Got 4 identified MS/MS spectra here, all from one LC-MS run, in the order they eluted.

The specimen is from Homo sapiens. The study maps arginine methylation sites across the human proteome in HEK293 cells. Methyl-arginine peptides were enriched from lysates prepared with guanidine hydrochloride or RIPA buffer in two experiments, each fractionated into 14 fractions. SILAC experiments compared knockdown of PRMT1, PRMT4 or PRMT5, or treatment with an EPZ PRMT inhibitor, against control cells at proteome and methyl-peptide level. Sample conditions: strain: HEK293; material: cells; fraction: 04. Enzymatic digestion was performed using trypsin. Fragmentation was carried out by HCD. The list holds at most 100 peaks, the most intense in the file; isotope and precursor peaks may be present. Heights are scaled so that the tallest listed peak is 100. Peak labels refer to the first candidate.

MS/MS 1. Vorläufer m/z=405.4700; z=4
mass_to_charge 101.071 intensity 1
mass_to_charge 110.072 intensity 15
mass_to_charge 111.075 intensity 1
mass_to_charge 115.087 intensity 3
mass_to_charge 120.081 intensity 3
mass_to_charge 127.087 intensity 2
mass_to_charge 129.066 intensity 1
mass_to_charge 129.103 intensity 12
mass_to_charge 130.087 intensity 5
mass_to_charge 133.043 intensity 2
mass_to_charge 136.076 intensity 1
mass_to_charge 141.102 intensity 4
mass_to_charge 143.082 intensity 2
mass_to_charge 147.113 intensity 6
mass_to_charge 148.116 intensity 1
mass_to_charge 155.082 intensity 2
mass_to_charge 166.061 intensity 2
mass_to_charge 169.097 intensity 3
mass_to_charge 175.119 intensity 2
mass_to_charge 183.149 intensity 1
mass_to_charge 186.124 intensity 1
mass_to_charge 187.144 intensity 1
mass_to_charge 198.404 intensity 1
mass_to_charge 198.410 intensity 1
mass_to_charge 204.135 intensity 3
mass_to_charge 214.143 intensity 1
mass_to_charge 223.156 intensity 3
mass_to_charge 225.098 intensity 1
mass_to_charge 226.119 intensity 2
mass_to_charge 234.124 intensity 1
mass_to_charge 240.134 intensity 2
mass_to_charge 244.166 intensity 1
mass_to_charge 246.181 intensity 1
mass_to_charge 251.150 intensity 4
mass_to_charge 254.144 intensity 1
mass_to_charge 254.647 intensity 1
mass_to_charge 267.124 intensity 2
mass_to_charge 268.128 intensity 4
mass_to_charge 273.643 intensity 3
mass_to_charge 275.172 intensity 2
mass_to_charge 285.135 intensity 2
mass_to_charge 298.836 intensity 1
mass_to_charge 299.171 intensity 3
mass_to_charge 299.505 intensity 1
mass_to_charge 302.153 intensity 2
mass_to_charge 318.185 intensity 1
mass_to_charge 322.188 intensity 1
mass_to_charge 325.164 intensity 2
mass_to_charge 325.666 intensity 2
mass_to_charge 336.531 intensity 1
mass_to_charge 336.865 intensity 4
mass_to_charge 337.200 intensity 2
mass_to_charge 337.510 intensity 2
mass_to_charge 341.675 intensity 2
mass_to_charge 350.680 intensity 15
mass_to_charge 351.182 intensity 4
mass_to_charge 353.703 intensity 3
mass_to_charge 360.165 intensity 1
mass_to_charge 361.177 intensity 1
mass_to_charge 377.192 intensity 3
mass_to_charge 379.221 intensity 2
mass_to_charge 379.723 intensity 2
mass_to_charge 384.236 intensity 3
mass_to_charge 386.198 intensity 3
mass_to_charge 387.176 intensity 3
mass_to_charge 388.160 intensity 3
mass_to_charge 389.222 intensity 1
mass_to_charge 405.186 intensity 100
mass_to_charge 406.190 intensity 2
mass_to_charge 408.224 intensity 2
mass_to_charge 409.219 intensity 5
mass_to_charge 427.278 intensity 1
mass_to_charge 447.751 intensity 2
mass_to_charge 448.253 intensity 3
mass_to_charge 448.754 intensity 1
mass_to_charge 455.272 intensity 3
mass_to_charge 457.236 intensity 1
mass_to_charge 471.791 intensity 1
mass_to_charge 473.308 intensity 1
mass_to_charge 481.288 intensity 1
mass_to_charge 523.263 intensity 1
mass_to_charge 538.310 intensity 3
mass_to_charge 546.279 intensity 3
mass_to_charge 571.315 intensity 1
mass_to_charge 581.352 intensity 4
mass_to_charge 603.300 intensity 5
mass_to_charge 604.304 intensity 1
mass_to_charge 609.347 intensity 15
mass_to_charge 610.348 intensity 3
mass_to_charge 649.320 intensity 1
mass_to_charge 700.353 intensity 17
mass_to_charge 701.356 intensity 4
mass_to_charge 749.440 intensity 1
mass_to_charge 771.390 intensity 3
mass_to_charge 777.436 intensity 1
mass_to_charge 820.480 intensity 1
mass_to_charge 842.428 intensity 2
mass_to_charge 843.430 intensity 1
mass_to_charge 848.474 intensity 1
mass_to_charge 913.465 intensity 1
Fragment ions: y1+ +R at 175.12, y2+ +F at 322.19, y3+ +S at 409.22, y4+ +H at 546.28, y4++ at 273.64, y5+ +G at 603.30, y5++ at 302.15, y6+ +P at 700.35, y6++ at 350.68, y6+++ at 234.12, y7+ +A at 771.39, y7++ at 386.20, y8+ +A at 842.43, y9+ +A at 913.47, y9++ at 457.24, y10+++ +P at 337.51, b2+ +AG at 129.07, b4+ +VR at 384.24, b5+ +A at 455.27, b7+ +PG at 609.35, b8++ +P at 353.70, b9+ +A at 777.44, b9++ at 389.22, b10+ +A at 848.47, y6-H2O++ at 341.68, y7-H2O++ at 377.19, a2+ at 101.07, a5+ at 427.28, a7+ at 581.35, a9+ at 749.44, a10+ at 820.48, internal AA-CO at 115.09, internal PG-CO at 127.09, internal AP-CO at 141.10, internal AA at 143.08, internal PG at 155.08, internal AP at 169.10, internal HS at 225.10, internal APG at 226.12, internal PAA at 240.13, internal PAAAP at 408.22, imm H at 110.07, imm F at 120.08, imm H isotope at 111.08, y6++ isotope at 351.18, y5+ isotope at 604.30, b7+ isotope at 610.35, y6+ isotope at 701.36, y8+ isotope at 843.43
Possible peptides:
#1 AGVRAPGPAAAPGHSFR, 99%
PTMs: none
Molecular formula: C71H111N25O19
Monoisotopic mass: 1617.8488 Da
Precursor mass error: +1.3 ppm
Explained intensity: 44%
Protein's organism: Homo sapiens

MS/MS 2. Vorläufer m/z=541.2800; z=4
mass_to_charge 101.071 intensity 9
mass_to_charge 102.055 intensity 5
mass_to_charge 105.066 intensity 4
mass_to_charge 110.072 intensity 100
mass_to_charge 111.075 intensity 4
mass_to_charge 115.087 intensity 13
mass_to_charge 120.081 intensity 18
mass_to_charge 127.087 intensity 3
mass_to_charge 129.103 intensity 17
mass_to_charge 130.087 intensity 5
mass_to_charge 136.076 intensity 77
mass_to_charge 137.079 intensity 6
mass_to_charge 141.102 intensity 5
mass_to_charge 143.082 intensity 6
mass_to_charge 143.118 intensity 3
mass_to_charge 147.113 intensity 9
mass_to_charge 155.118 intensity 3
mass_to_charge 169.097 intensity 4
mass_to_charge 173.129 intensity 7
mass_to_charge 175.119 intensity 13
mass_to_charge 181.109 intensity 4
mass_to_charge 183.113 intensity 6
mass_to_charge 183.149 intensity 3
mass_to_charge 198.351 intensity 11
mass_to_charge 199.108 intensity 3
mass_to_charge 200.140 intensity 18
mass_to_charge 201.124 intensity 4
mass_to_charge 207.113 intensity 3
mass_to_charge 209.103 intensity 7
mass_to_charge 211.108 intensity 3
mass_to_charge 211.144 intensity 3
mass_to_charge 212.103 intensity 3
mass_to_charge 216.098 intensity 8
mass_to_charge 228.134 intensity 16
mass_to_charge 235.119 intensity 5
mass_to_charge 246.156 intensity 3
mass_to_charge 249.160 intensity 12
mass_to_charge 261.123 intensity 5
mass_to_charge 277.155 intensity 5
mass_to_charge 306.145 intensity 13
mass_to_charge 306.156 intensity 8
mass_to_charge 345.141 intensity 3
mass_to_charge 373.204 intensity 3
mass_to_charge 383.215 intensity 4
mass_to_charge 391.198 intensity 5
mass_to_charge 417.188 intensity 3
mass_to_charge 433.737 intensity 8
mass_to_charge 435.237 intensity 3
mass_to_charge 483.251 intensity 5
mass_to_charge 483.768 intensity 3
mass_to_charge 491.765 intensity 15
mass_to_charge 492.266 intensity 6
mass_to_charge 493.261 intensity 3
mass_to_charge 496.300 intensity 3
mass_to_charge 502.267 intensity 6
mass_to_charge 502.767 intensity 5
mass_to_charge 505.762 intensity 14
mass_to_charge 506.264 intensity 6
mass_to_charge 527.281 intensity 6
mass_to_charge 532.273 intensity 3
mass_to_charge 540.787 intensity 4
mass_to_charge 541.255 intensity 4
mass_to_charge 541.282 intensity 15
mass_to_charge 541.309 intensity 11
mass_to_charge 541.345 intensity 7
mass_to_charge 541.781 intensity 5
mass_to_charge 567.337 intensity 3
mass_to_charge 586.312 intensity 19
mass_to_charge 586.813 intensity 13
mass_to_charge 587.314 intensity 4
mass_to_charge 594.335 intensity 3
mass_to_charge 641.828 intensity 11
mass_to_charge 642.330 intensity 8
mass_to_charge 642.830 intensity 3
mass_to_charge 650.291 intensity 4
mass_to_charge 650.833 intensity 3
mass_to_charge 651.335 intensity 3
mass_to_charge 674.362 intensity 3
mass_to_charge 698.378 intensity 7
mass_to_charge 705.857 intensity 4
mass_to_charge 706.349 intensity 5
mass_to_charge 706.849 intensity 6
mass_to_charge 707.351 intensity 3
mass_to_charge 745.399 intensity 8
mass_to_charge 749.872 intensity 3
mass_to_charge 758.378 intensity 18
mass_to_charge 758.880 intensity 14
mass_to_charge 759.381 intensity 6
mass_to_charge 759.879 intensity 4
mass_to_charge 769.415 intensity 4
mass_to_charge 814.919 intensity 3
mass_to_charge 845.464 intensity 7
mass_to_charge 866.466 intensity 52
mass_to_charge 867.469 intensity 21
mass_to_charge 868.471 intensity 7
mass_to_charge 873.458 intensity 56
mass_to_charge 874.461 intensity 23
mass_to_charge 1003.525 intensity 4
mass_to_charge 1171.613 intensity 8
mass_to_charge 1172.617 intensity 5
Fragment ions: y1+ +R at 175.12, y2+ +A at 246.16, y3+ +H at 383.22, y4+ +L at 496.30, y5+ +A at 567.34, y6+ +M at 698.38, y7+ +A at 769.42, y8+ +P at 866.47, y8++ at 433.74, y9+ +H at 1003.53, y9++ at 502.27, y11+ +PA at 1171.61, y11++ at 586.31, y12++ +E at 650.83, y14++ +SQ at 758.38, y15++ +L at 814.92, b2+ +AA at 143.08, b3+ +Y at 306.15, y12-H2O++ at 641.83, y13-H2O++ at 705.86, y13-NH3++ at 706.35, y14-NH3++ at 749.87, a2+ at 115.09, internal PA-CO at 141.10, internal PA at 169.10, internal LS-CO at 173.13, internal AH-CO at 181.11, internal LS-H2O at 183.11, internal LN-CO at 200.14, internal LS at 201.12, internal AH at 209.10, internal SQ at 216.10, internal LN at 228.13, internal HP at 235.12, internal YL-CO at 249.16, internal YL at 277.16, internal PAH at 306.16, internal SQE at 345.14, internal YLN at 391.20, imm Q at 101.07, imm E at 102.06, imm H at 110.07, imm Y at 136.08, imm H isotope at 111.08, imm Y isotope at 137.08, y9++ isotope at 502.77, y11++ isotope at 586.81, y11++ 2nd isotope at 587.31, y12-H2O++ isotope at 642.33, y12-H2O++ 2nd isotope at 642.83, y12++ isotope at 651.34, y13-NH3++ isotope at 706.85, y13-NH3++ 2nd isotope at 707.35, y14++ isotope at 758.88, y14++ 2nd isotope at 759.38, y14++ 3rd isotope at 759.88, y8+ isotope at 867.47, y8+ 2nd isotope at 868.47, y11+ isotope at 1172.62
Possible peptides:
#1 AAYLNLSQEPAHPAMALHAR at M+1, 85%
PTMs: none
Molecular formula: C95H149N29O27S
Monoisotopic mass: 2160.0898 Da
Explained intensity: 67%
Protein's organism: Homo sapiens

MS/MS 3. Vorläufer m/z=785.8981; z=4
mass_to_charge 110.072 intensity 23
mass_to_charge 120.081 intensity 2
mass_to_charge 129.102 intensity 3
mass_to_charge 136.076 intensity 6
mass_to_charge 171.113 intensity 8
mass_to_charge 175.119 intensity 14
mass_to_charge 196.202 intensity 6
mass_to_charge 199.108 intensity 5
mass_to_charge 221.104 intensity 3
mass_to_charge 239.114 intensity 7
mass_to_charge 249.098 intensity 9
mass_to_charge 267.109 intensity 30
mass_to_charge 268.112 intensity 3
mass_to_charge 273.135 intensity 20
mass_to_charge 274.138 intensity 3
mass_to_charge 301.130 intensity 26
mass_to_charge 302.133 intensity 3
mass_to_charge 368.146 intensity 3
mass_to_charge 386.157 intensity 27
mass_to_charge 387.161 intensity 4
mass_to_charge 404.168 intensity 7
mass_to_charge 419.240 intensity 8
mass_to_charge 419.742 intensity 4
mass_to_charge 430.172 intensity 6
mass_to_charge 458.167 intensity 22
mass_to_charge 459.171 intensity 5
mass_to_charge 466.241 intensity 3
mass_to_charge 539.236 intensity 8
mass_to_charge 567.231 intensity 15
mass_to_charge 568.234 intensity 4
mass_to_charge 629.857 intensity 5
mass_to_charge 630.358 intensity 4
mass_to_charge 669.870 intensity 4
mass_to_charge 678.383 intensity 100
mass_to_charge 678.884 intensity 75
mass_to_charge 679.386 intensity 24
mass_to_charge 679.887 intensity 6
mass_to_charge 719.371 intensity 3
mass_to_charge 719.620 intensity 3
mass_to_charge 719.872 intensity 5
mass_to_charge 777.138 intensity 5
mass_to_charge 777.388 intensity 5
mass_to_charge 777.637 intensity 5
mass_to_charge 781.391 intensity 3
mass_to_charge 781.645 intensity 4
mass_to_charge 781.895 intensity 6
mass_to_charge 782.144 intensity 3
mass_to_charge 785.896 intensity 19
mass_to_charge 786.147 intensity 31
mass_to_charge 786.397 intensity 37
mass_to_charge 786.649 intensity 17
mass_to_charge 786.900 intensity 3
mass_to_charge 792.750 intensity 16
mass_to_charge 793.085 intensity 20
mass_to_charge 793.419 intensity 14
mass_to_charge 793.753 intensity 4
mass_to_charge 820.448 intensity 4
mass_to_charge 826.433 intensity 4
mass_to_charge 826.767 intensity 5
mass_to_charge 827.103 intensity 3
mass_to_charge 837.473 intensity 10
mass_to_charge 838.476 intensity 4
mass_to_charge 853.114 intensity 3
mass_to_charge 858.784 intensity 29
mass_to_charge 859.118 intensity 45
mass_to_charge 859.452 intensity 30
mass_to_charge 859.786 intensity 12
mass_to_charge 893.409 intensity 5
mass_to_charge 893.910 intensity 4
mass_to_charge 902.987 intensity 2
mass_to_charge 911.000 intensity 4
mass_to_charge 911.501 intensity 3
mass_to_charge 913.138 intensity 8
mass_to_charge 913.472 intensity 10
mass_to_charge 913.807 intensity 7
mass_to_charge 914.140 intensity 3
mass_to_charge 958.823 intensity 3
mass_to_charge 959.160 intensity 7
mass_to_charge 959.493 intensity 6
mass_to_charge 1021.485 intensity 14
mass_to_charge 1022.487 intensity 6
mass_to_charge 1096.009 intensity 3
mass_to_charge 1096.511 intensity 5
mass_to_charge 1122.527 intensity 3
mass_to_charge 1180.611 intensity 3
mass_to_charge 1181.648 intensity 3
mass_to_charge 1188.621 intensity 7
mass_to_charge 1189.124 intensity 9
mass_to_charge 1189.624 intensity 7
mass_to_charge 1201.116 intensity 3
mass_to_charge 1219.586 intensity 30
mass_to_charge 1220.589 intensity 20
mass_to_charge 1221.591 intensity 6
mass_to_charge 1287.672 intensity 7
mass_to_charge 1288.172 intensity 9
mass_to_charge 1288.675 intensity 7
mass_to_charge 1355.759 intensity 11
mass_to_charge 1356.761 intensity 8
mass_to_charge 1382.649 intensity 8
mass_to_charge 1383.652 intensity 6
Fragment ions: y1+ +R at 175.12, y6+ at 837.47, y6++ at 419.24, y10++ at 629.86, y11+ +P at 1355.76, y11++ at 678.38, y15++ at 911.00, y20++ at 1188.62, y20+++ at 792.75, y21+++ +T at 826.43, y22++ +P at 1287.67, y22+++ at 858.78, y23+++ +Y at 913.14, y24+++ +H at 958.82, y24++++ at 719.37, b2+ +HE at 267.11, b3+ +H at 404.17, b4+ +Y at 567.23, b15++ at 893.41, b19++ at 1096.01, y6-NH3+ at 820.45, y11-NH3++ at 669.87, b2-H2O+ at 249.10, b3-H2O+ at 386.16, a2+ at 239.11, a4+ at 539.24, prec-H2O++++ at 781.39, prec-NH3++++ at 781.65, prec++++ at 785.90, internal PT-CO at 171.11, internal PT at 199.11, internal HY-CO at 273.14, internal HY at 301.13, internal EHY at 430.17, internal PPRD at 466.24, imm H at 110.07, imm F at 120.08, imm Y at 136.08, b2+ isotope at 268.11, internal HY-CO isotope at 274.14, internal HY isotope at 302.13, b3-H2O+ isotope at 387.16, y6++ isotope at 419.74, b4+ isotope at 568.23, y10++ isotope at 630.36, y11++ isotope at 678.88, y11++ 2nd isotope at 679.39, y11++ 3rd isotope at 679.89, y24++++ isotope at 719.62, y24++++ 2nd isotope at 719.87, prec-NH3++++ isotope at 781.90, prec-NH3++++ 2nd isotope at 782.14, prec++++ isotope at 786.15, prec++++ 2nd isotope at 786.40, prec++++ 3rd isotope at 786.65, y20+++ isotope at 793.09, y20+++ 2nd isotope at 793.42, y20+++ 3rd isotope at 793.75, y21+++ isotope at 826.77, y21+++ 2nd isotope at 827.10, y6+ isotope at 838.48, y22+++ isotope at 859.12, y22+++ 2nd isotope at 859.45, y22+++ 3rd isotope at 859.79, b15++ isotope at 893.91, y15++ isotope at 911.50, y23+++ isotope at 913.47, y23+++ 2nd isotope at 913.81, y23+++ 3rd isotope at 914.14, y24+++ isotope at 959.16, y24+++ 2nd isotope at 959.49, b19++ isotope at 1096.51, y20++ isotope at 1189.12, y20++ 2nd isotope at 1189.62, y22++ isotope at 1288.17, y22++ 2nd isotope at 1288.68, y11+ isotope at 1356.76
Possible peptides:
#1 HEHYPTPSGWQPPRDPPPNLPYFVRR, 99%
PTMs: none
Molecular formula: C146H206N42O37
Monoisotopic mass: 3139.5529 Da
Precursor mass error: +3.3 ppm
Explained intensity: 85%
Protein's organism: Homo sapiens

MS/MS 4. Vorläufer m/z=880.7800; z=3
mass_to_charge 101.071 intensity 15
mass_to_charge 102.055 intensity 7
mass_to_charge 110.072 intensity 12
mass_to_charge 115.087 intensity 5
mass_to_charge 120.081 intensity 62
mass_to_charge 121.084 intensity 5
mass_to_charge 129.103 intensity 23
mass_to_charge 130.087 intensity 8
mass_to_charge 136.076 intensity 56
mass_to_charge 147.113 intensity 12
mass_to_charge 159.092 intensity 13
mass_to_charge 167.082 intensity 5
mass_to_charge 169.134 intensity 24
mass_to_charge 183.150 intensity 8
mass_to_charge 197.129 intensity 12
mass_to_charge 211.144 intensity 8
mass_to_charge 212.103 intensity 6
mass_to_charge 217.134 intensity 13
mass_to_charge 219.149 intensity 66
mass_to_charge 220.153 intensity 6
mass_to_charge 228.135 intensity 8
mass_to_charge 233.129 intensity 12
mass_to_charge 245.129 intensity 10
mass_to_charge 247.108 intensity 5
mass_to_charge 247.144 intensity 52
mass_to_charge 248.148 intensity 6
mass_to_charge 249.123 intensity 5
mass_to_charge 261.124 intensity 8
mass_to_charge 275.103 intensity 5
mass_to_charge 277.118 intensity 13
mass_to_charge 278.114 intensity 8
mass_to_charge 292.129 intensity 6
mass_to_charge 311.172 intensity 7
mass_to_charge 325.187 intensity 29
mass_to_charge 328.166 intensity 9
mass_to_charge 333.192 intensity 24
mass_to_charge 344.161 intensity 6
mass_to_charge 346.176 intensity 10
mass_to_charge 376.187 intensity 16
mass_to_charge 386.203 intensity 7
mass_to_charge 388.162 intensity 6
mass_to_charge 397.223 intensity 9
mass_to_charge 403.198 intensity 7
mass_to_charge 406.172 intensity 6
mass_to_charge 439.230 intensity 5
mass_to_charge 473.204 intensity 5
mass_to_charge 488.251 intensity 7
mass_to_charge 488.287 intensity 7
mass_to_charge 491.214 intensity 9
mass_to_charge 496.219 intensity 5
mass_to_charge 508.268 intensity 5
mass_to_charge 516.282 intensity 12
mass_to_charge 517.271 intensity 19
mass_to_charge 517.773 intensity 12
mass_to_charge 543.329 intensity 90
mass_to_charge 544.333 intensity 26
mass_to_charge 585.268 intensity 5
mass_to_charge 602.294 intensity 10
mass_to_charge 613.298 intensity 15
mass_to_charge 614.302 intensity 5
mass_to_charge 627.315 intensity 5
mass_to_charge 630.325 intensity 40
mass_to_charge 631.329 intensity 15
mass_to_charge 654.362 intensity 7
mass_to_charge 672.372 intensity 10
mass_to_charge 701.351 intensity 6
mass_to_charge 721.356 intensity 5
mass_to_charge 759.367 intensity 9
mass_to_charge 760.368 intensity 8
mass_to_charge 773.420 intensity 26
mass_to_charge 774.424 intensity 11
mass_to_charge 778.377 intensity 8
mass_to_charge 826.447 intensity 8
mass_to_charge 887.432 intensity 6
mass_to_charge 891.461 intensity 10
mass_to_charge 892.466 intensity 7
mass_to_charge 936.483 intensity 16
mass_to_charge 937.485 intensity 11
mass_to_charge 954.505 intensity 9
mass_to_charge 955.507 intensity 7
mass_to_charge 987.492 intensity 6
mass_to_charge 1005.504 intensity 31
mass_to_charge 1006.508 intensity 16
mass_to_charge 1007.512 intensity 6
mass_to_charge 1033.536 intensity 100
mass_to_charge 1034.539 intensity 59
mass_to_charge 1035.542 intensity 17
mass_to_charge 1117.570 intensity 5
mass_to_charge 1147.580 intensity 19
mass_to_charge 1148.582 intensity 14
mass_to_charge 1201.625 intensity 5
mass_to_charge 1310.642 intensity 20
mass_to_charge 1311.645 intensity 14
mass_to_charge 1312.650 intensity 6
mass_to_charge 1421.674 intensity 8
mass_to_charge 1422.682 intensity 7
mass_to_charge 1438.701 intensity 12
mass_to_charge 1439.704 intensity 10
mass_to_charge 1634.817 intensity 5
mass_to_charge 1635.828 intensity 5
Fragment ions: y1+ +K at 147.11, y2+ +W at 333.19, y4+ +PL at 543.33, y5+ +E at 672.37, y6+ +T at 773.42, y7+ +Y at 936.48, y8+ +P at 1033.54, y8++ at 517.27, y9+ +N at 1147.58, y10+ +Y at 1310.64, y11+ +Q at 1438.70, y13+ +PV at 1634.82, b2+ +VF at 247.14, b3+ +E at 376.19, b6+ +PFT at 721.36, b7+ +G at 778.38, b8+ +L at 891.46, b9+ +N at 1005.50, b11+ +PV at 1201.63, y1-H2O+ at 129.10, y1-NH3+ at 130.09, y5-H2O+ at 654.36, y8-H2O++ at 508.27, y11-NH3+ at 1421.67, b5-H2O+ at 602.29, b9-H2O+ at 987.49, a2+ at 219.15, internal PV-CO at 169.13, internal PL-CO at 183.15, internal PV at 197.13, internal PL at 211.14, internal NP at 212.10, internal PF-CO at 217.13, internal LN at 228.14, internal PY-CO at 233.13, internal PF at 245.13, internal FT at 249.12, internal PY at 261.12, internal FE at 277.12, internal YN at 278.11, internal QY at 292.13, internal NPV at 311.17, internal LNP at 325.19, internal PFT-H2O at 328.17, internal PFT at 346.18, internal TGLN at 386.20, internal PLW at 397.22, internal PFTG at 403.20, internal QYN at 406.17, internal NPVQ at 439.23, internal PVQY at 488.25, internal PYTE at 491.21, internal PFTGL at 516.28, internal PFTGLN at 630.33, internal PYTEPL at 701.35, imm Q at 101.07, imm E at 102.06, imm F at 120.08, imm Y at 136.08, imm W at 159.09, imm F isotope at 121.08, a2+ isotope at 220.15, b2+ isotope at 248.15, y8++ isotope at 517.77, y4+ isotope at 544.33, internal PFTGLN isotope at 631.33, y6+ isotope at 774.42, b8+ isotope at 892.47, y7+ isotope at 937.49, b9+ isotope at 1006.51, b9+ 2nd isotope at 1007.51, y8+ isotope at 1034.54, y8+ 2nd isotope at 1035.54, y9+ isotope at 1148.58, y10+ isotope at 1311.65, y10+ 2nd isotope at 1312.65, y11-NH3+ isotope at 1422.68, y11+ isotope at 1439.70, y13+ isotope at 1635.83
Possible peptides:
#1 VFEPFTGLNPVQYNPYTEPLWK at M+1, 90%
PTMs: none
Molecular formula: C128H179N27O34
Monoisotopic mass: 2638.3108 Da
Explained intensity: 90%
Protein's organism: Homo sapiens